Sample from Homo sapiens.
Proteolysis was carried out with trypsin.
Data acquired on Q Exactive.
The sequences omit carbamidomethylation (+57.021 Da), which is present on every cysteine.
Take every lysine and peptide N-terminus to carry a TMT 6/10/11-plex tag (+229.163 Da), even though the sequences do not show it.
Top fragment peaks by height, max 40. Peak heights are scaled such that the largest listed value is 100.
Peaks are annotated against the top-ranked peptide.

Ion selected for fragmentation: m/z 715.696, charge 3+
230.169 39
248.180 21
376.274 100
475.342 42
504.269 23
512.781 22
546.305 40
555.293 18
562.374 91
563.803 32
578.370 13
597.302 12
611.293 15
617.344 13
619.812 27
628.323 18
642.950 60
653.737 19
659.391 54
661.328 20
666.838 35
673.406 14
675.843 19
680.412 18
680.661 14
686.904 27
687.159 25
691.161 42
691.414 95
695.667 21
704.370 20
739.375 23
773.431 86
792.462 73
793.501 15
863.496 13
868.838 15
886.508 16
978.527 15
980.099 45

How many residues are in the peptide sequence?
The peptide is 16 residues long.

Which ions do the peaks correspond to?
230.169 cleaved tag; 376.274 y1; 475.342 y2; 546.305 b4; 562.374 y3; 659.391 b5; 673.406 y4-H2O; 691.414 y4; 773.431 b6; 792.462 y5; 886.508 b7; 978.527 y7

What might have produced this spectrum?
AASSLNLS(+79.97)NGETESVK
How sure: 0.99
Next best: none

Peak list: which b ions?
b4, b5, b6 and b7.

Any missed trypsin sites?
No.

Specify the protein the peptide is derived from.
Mitogen-activated protein kinase kinase kinase kinase 4 (MAP4K4, O95819), residues 798 to 813.

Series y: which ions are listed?
y1, y2, y3, y4, y5 and y7.